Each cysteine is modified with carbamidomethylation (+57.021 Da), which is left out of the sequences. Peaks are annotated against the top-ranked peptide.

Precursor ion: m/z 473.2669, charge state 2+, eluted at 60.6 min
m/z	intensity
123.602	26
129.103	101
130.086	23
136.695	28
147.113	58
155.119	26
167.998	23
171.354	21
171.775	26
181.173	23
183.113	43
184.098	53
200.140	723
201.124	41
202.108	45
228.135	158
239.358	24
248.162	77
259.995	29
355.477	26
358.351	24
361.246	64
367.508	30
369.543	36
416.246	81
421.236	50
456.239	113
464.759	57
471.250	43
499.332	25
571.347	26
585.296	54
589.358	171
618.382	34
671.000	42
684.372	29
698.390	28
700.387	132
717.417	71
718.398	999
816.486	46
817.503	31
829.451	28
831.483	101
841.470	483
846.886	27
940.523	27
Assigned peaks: 147.113 y1; 248.162 y2; 361.246 y3; 589.358 y4; 718.398 y5; 831.483 y6; 416.246 y6(2+); 228.135 b2; 585.296 b4; 129.103 y1-18; 130.086 y1-17; 571.347 y4-18; 700.387 y5-18; 200.140 a2; 464.759 precursor-17(2+)
Hits:
1) NIEK[+100.0160]ITK, 99%
PTMs: succinylation on K4
Formula: C41H72N10O15
Mass error: +1.5 ppm
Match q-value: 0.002
Protein match: ATP synthase subunit gamma, mitochondrial (ATP3, P38077)
Protein positions: 48-54
Organism: Saccharomyces cerevisiae
Order taken from the database: none

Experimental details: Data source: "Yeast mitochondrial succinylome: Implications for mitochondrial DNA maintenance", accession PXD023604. This one is from Saccharomyces cerevisiae. The study maps lysine succinylation of proteins in purified mitochondria of Saccharomyces cerevisiae. Mitoplasts from wild type and an LSC1 deletion strain (succinyl-CoA ligase subunit) were analysed in biological triplicates, with anti-succinyllysine enrichment and a protein background aliquot. Experimental condition: material: mitochondria (mitoplasts); genotype: wild type; extract: anti-succinyllysine enrichment. Protease: trypsin. Which instrument and fragmentation? LTQ Orbitrap Elite and HCD.